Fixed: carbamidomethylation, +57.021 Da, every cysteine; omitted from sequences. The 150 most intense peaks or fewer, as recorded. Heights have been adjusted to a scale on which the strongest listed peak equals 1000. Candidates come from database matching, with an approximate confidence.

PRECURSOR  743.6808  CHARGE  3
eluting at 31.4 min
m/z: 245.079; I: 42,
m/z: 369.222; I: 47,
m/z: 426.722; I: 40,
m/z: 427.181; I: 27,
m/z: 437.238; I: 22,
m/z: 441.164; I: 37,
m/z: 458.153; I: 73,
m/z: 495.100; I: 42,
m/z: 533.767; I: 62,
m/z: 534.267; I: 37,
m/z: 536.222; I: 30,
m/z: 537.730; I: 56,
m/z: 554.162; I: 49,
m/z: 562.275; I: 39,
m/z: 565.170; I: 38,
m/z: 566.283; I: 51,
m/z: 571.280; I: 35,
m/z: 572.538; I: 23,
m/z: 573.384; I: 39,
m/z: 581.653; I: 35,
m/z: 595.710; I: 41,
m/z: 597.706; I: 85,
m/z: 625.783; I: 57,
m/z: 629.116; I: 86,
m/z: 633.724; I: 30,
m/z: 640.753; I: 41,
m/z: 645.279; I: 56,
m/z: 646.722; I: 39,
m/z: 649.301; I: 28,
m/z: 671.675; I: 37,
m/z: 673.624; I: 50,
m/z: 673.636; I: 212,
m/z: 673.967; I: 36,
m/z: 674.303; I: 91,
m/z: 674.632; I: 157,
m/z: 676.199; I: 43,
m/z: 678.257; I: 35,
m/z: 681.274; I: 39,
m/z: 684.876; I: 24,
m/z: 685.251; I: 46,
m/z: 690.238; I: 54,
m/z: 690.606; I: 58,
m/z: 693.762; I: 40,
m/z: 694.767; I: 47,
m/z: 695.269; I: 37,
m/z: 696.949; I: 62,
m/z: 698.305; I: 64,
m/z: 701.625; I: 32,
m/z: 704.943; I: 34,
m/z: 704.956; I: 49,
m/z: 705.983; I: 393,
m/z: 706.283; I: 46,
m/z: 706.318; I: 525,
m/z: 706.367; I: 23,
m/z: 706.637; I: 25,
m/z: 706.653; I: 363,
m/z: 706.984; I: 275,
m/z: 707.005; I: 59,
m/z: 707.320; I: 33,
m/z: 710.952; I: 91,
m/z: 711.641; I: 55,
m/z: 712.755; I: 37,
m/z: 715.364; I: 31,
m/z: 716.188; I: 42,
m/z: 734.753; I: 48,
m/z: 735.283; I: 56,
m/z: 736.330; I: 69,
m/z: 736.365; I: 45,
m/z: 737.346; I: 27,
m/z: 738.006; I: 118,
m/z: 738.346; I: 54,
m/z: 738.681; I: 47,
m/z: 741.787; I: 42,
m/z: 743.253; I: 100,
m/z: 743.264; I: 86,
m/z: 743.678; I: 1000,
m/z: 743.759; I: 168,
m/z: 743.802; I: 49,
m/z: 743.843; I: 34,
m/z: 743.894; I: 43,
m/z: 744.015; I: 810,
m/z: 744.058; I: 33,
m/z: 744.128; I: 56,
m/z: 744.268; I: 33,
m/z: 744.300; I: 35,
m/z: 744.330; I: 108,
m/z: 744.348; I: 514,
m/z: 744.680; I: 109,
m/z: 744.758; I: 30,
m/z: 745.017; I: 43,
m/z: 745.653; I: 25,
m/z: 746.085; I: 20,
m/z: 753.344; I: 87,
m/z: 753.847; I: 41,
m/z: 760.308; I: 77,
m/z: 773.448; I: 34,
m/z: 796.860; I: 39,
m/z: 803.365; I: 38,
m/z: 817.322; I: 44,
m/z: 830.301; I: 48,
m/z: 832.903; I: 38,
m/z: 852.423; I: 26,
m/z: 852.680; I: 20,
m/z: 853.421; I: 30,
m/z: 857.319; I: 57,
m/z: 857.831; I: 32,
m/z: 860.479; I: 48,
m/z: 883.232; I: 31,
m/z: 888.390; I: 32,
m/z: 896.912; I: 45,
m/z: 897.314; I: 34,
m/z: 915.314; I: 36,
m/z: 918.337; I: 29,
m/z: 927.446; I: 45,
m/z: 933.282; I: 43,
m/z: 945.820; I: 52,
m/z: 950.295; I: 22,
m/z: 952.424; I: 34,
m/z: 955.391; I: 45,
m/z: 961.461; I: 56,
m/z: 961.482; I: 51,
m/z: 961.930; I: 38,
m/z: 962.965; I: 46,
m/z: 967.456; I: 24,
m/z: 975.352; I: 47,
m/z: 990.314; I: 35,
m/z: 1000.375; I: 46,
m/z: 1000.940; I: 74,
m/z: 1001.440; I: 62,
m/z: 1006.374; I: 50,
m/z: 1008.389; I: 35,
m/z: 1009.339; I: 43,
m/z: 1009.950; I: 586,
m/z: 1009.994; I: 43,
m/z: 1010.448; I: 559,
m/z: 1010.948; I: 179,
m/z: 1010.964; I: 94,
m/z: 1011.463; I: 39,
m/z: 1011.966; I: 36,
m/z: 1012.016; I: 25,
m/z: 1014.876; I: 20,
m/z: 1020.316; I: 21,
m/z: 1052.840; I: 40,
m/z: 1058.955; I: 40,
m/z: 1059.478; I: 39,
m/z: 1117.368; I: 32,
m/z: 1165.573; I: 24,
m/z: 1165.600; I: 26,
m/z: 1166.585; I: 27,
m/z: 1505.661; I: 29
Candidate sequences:
1) LPPEEASPY[Phospho]VVDHGESGPLR (highly likely)
Modified residues: phosphorylation on Y9
Chemical formula: C95H146N25O35P
Monoisotopic mass: 2228.0151 Da
Explained intensity: 43%
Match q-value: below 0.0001
Protein: Protein transport protein Sec24C (SEC24C, P53992)
Taxon: Homo sapiens
Measured neutral mass: 2228.021 Da
Residues the ladder does not order: P3-E4, P8-Y9, H13-R20
Peak labels: 426.722 = y8++, 427.181 = internal-PEEA, 437.238 = b4+, 533.767 = y10++, 534.267 = y10++ iso1, 566.283 = b5+, 673.636 = y18+++, 673.967 = y18+++ iso1, 705.983 = y19+++, 706.318 = y19+++ iso1, 706.653 = y19+++ iso2, 706.984 = y19+++ iso3, 738.006 = prec-NH3+++, 738.346 = prec-NH3+++ iso1, 738.681 = prec-NH3+++ iso2, 743.678 = prec+++, 753.344 = y13++, 753.847 = y13++ iso1, 796.860 = y14++, 852.423 = y8+, 888.390 = y16-NH3++, 896.912 = y16++, 952.424 = y17-H2O++, 967.456 = y9+, 1000.940 = y18-H2O++, 1001.440 = y18-H2O++ iso1, 1009.950 = y18++, 1010.448 = y18++ iso1, 1010.948 = y18++ iso2, 1165.600 = y11+

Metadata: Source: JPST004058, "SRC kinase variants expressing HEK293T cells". Source species: Homo sapiens. HEK293T cells expressing GFP-fused SRC kinase domain variants were compared with GFP-only control cells. Phosphopeptides were enriched and analysed by phosphoproteomics to study the effects of the variants. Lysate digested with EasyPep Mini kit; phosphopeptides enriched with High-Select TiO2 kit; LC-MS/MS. Experimental condition: strain: HEK293T; material: cell lysate; extract: TiO2 phosphopeptide enrichment. Protein digestion was performed with trypsin.